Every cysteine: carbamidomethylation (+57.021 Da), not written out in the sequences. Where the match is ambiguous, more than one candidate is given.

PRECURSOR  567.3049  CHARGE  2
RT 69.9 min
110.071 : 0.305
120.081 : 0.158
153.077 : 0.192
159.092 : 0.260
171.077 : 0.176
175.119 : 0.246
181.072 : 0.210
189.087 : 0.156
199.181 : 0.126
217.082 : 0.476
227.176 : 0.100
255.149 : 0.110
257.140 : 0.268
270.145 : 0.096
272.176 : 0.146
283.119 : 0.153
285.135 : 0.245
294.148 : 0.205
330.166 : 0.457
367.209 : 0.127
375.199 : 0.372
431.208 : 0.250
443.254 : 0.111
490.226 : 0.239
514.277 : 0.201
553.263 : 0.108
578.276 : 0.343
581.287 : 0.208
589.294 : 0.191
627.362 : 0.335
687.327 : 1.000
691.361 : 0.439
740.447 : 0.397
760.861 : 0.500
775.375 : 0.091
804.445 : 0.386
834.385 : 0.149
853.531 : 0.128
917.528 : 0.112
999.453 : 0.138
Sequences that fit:
- TDILLFHM(+15.99)K | almost certain, 99%
PTMs: oxidation on M8
Formula: C52H84N12O14S
Matched intensity: 46%
Bond coverage: 6 of 8
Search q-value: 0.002
Taxon: Homo sapiens
Precursor neutral mass: 1132.595 Da
Order taken from the database: T1-D2, M8-K9
Fragment assignments:
ion	m/z
imm(H)	110.071
imm(F)	120.081
a2+	189.087
b2+	217.082
y2+	294.148
b3+	330.166
y3-CH4SO+	367.209
y3+	431.208
b4+	443.254
y4-CH4SO+	514.277
y4+	578.276
y5-CH4SO+	627.362
y5+	691.361
y6-CH4SO+	740.447
y6+	804.445
y7-CH4SO+	853.531
y7+	917.528

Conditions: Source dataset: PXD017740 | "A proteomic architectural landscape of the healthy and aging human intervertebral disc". This sample is of Homo sapiens origin. Spatial proteomics of human lumbar intervertebral discs from a young and an aged cadaver, sampling 11 locations (outer and inner annulus fibrosus, nucleus pulposus and transition zone) across three disc levels to build a reference proteome and describe age-related changes. Experimental condition: material: intervertebral disc; extract: 4M guanidine hydrochloride extract, tryptic peptides; fraction: high pH reversed-phase fraction 2. Digestion enzyme: trypsin. These are HCD spectra acquired on Orbitrap Fusion Lumos.